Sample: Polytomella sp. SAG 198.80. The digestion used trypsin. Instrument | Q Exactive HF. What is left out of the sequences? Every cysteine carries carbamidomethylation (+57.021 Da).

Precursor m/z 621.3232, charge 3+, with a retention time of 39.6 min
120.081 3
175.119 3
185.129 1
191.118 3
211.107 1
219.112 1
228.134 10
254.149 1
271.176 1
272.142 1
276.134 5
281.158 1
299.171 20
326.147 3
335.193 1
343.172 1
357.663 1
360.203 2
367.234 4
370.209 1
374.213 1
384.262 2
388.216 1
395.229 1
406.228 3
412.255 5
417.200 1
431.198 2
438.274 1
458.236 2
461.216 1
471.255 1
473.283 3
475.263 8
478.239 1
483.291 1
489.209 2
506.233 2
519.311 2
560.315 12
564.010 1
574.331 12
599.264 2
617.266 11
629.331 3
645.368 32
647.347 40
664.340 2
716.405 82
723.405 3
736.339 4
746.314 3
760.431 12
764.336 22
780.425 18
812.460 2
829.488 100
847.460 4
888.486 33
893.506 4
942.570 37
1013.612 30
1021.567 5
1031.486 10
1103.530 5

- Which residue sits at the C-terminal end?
  R, that is, arginine.

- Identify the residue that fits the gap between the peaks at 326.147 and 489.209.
  Gap of 163.062 observed, consistent with residue mass 163.063 for tyrosine (Y).

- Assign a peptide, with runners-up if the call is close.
  STHYQFPIGAISSIANR, probability 0.99

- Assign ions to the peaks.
  175.12 [y1], 360.20 [y3], 473.28 [y4], 560.32 [y5], 647.35 [y6], 760.43 [y7], 888.49 [y9], 326.15 [b3], 489.21 [b4], 617.27 [b5], 764.34 [b6], 431.20 [b7++], 1031.49 [b9], 343.17 [y3-NH3], 629.33 [y6-H2O], 461.22 [a4], 736.34 [a6], 299.17 [int. IAN], 120.08 [immonium F]

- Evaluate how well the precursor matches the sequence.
  Theoretical m/z = 621.3234, thus error = -0.3 ppm.